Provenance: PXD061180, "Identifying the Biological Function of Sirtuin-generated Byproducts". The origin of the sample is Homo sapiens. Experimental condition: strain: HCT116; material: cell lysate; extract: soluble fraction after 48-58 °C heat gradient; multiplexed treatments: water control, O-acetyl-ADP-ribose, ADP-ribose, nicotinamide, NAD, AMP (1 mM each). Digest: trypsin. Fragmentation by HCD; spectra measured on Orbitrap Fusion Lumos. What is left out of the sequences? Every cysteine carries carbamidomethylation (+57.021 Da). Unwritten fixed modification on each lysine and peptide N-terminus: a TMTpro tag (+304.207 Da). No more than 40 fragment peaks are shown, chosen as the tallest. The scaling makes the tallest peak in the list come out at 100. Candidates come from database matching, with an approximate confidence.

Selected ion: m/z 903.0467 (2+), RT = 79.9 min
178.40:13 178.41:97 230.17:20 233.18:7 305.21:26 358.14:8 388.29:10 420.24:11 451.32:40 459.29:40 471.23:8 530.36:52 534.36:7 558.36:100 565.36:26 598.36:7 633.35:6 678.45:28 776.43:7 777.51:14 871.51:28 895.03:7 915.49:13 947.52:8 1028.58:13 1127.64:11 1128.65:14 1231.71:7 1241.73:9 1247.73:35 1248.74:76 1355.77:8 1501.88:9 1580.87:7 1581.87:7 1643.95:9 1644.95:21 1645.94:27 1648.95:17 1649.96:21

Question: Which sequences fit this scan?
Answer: PGVPMEIVLNK [99%]

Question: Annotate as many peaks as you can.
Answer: 305.21 (intact tag) | 358.14 (int(PME)) | 451.32 (y1) | 459.29 (b2) | 471.23 (int(PMEI)) | 530.36 (a3) | 558.36 (b3) | 565.36 (y2) | 678.45 (y3) | 777.51 (y4) | 915.49 (b6) | 1028.58 (b7) | 1127.64 (b8) | 1128.65 (b8 13C) | 1247.73 (y8)